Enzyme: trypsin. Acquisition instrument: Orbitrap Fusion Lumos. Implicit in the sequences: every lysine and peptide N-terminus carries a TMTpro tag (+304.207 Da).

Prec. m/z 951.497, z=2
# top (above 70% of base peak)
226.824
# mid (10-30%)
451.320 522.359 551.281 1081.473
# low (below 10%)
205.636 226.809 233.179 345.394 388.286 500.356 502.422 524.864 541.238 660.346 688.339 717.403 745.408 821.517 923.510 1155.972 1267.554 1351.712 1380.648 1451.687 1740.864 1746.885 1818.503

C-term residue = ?
Lysine, symbol K.

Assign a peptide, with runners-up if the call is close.
MDHFMDWLAK, 0.99

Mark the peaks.
mz,ion
451.32,y1
522.36,y2
541.24,b6++
551.28,b2
660.35,a3
688.34,b3
821.52,y4
1081.47,b6
1267.55,b7
1351.71,y8
1380.65,b8
1451.69,b9